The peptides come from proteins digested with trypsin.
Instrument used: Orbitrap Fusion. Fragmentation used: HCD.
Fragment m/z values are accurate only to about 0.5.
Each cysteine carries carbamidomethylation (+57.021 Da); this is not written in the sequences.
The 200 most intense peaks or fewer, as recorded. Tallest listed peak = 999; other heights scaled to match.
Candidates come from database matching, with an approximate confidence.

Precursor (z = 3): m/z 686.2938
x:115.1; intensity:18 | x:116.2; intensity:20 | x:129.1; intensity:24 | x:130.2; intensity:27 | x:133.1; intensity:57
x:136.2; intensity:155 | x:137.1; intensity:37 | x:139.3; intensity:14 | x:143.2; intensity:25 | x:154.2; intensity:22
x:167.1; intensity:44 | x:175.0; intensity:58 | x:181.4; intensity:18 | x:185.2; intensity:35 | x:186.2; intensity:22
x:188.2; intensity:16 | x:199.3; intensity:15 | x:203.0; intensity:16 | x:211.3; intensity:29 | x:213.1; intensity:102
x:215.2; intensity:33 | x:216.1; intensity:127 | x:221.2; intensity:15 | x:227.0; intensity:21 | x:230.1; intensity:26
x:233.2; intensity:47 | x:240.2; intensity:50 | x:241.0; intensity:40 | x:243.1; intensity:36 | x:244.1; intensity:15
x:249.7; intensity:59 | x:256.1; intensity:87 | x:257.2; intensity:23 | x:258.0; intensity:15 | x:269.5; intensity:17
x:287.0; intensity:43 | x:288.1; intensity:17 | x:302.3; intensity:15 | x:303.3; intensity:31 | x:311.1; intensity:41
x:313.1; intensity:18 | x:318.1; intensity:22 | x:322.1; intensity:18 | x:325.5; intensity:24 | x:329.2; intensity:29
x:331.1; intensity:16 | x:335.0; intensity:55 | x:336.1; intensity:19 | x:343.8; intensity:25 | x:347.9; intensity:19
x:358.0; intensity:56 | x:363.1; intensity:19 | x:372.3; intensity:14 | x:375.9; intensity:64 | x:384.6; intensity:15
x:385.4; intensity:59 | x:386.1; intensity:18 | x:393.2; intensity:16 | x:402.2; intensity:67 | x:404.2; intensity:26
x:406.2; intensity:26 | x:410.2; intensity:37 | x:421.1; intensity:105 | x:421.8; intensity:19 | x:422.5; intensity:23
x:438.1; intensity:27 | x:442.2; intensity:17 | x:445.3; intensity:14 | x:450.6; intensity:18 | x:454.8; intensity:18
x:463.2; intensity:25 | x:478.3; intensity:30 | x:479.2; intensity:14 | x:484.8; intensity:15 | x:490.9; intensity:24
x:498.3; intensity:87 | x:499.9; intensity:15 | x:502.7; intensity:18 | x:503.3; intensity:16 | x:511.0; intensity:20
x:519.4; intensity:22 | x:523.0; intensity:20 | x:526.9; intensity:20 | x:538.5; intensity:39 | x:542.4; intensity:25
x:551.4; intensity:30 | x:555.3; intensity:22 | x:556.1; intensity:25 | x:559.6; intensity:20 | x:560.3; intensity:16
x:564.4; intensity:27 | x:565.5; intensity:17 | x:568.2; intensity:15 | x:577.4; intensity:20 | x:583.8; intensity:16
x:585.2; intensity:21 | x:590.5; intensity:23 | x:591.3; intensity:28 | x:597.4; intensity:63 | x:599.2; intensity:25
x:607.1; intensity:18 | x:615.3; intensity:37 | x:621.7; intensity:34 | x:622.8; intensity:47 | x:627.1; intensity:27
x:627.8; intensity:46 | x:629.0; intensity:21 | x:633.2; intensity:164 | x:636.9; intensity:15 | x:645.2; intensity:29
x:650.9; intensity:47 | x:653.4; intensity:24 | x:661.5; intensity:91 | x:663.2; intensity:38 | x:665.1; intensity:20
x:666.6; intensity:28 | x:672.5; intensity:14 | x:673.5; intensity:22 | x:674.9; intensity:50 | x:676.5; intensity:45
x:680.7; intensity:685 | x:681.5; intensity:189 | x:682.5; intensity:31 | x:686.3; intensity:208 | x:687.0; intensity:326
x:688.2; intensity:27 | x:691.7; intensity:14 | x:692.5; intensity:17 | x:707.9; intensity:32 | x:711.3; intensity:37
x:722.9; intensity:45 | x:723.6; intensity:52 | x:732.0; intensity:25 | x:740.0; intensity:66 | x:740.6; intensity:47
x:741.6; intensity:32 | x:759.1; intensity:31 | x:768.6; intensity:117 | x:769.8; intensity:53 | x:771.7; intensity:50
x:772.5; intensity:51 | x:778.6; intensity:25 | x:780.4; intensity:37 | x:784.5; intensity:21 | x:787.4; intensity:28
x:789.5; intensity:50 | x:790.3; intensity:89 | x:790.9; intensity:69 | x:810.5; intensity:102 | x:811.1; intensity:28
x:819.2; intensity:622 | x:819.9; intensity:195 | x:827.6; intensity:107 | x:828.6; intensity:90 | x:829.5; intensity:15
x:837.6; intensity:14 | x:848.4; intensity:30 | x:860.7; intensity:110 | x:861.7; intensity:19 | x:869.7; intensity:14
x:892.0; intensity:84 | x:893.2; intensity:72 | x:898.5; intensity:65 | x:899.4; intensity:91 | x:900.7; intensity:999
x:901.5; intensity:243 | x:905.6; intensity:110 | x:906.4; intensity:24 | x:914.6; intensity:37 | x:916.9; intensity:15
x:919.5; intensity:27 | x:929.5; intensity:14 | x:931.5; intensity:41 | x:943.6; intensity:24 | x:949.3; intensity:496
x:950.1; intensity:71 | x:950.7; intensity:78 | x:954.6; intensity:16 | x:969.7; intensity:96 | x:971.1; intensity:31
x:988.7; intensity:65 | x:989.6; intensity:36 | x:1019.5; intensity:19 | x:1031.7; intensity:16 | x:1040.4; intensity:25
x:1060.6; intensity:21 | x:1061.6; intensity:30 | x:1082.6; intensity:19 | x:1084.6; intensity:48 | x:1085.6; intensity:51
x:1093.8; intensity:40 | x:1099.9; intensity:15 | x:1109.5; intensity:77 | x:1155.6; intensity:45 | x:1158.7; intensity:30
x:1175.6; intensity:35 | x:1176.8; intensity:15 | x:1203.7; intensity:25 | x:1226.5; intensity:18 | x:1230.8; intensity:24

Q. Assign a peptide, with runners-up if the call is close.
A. CPYGTFRDEYGNVYCR
Confidence: very strong

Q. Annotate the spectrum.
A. 136.2 Y immonium, 421.1 b3, 478.3 b4, 498.3 y3, 597.4 y4, 633.2 y15^3, 680.7 p-H2O^3, 768.6 y6, 790.3 y12^2, 819.2 y13^2, 900.7 y14^2, 931.5 y7, 949.3 y15^2, 1060.6 y8, 1175.6 y9, 1176.8 y9 13C

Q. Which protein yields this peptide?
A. Glycine zipper domain-containing protein (KEC54_04725, A0AAX3WHR9), residues 74 to 89.

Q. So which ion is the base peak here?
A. Identity of m/z 900.7: y14^2 - the last 14 residues (YGTFRDEYGNVYCR), charge 2+.

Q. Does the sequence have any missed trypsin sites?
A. Missed after R7; count 1.

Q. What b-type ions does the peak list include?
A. b3 and b4.